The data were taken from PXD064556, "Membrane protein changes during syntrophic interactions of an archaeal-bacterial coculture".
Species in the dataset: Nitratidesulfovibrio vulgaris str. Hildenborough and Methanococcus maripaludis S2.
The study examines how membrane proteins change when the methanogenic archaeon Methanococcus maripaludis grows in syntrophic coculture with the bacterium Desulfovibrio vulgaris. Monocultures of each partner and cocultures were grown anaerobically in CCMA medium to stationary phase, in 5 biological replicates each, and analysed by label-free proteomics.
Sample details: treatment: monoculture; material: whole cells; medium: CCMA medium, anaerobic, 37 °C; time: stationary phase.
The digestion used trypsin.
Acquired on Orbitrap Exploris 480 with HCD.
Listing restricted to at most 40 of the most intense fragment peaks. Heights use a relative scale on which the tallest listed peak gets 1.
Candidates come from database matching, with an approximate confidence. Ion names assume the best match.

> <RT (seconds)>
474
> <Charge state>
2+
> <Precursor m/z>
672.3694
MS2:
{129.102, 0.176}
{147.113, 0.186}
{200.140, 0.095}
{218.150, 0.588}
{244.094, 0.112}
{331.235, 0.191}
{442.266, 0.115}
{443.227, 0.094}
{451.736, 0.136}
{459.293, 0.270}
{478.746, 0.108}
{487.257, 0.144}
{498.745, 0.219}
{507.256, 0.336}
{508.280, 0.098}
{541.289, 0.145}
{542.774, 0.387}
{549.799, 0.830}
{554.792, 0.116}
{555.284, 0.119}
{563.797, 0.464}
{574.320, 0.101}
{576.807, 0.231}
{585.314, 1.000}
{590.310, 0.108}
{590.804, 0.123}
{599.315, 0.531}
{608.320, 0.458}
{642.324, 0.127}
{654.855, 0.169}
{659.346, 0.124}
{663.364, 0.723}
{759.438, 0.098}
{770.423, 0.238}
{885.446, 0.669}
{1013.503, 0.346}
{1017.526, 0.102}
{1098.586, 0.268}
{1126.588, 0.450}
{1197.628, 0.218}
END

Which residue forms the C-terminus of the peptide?
Lysine, written K.

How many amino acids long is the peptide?
The peptide has 12 residues.

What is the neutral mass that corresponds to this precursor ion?
1342.724 Da, obtained as 2 × (m/z − 1.00728).

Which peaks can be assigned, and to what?
- 147.11: y1 +K
- 218.15: y2 +A
- 331.24: y3 +I
- 459.29: y4 +Q
- 574.32: y5 +D
- 759.44: y7 +GK
- 1017.53: y9 +EE
- 642.32: b6
- 770.42: b7 +K
- 885.45: b8 +D
- 443.23: b8++
- 1013.50: b9 +Q
- 507.26: b9++
- 1126.59: b10 +I
- 563.80: b10++
- 1197.63: b11 +A
- 599.32: b11++
- 129.10: y1-H2O
- 200.14: y2-H2O
- 442.27: y4-NH3
- 498.75: b9-NH3++
- 554.79: b10-H2O++
- 555.28: b10-NH3++
- 590.31: b11-H2O++
- 590.80: b11-NH3++
- 1098.59: a10
- 663.36: precursor-H2O++
- 244.09: internal DQ

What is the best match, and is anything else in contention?
* GLREEGKDQIAK, 99%

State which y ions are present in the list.
y1, y2, y3, y4, y5, y7 and y9.

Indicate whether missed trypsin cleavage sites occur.
Yes; the enzyme missed 2, after R3 and K7.

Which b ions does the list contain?
b6, b7, b8, b9, b10 and b11.

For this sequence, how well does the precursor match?
By calculation the m/z is 672.3675, which means an error of +2.8 ppm.